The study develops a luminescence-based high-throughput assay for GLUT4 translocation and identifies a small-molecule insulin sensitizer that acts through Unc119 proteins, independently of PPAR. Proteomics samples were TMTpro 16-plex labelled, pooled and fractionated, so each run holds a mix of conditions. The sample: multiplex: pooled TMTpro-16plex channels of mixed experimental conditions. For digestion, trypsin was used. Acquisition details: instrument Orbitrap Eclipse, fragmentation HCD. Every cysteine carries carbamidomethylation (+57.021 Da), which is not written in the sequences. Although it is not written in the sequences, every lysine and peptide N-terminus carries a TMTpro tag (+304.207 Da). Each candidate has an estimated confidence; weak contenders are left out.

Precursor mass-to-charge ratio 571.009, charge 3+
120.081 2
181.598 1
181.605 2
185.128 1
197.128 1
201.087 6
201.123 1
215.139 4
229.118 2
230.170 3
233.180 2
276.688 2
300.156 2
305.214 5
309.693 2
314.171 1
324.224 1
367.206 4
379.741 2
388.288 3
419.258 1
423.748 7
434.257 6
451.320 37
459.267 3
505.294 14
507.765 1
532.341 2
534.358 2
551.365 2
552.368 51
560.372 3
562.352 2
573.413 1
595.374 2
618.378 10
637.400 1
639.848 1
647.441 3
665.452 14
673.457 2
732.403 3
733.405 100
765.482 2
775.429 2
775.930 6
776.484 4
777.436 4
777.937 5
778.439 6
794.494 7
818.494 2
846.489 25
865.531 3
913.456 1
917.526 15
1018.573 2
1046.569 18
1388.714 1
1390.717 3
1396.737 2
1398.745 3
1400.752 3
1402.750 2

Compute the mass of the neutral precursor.
By the relation M = (m/z − 1.00728) × 3, M is 1710.005 Da.

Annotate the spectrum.
733.405 b4; 552.368 y2; 451.320 y1; 846.489 b5; 1046.569 b7; 917.526 b6; 505.294 b2; 665.452 y3; 618.378 b3; 794.494 y4; 434.257 b1; 201.087 internal AE; 305.214 intact tag; 776.484 y4-H2O; 215.139 internal LT; 647.441 y3-H2O; 865.531 y5; 1018.573 a7; 818.494 a5; 534.358 y2-H2O; 229.118 internal LD; 300.156 internal ALD; 276.688 y2^2; 197.128 internal LT-H2O; 201.123 internal LD-CO; 324.224 y3-H2O^2; 185.128 internal AL; 314.171 internal LAE

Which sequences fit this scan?
EALDLAELTK - high, 99%

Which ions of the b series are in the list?
b1, b2, b3, b4, b5, b6 and b7.